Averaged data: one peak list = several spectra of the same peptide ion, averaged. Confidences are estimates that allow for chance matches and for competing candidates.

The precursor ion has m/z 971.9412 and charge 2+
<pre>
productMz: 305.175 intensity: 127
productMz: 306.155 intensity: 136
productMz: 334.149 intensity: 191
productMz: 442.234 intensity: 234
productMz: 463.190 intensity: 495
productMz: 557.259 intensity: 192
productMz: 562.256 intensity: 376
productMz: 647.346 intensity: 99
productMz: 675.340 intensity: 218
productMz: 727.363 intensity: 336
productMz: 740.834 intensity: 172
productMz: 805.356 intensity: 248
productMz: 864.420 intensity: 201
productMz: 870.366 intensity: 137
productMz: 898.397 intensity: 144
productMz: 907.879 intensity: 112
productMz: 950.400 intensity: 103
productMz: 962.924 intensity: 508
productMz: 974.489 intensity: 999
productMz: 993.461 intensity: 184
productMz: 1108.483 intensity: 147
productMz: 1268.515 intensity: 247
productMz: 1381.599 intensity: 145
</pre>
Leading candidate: FWEVIC(+57.02)DEHGIDHTGK
Match confidence: confident, 99%
Chemical formula: C86H123N23O27S
Monoisotopic mass: 1941.8679 Da
Source protein: Tubulin beta-7 chain (TUBB7, Q41784)
Position in protein: 20-35
Annotation:
305.175  y3
442.234  y4
557.259  y5
727.363  y7
864.420  y8
993.461  y9
1108.483  y10
1268.515  y11
1381.599  y12
740.834  y13^2
805.356  y14^2
898.397  y15^2
334.149  b2
463.190  b3
562.256  b4
675.340  b5
950.400  b7
870.366  b14^2
306.155  a2
647.346  a5
962.924  p-H2O^2

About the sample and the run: Sample organism: Zea mays. Which fragmentation method? CID.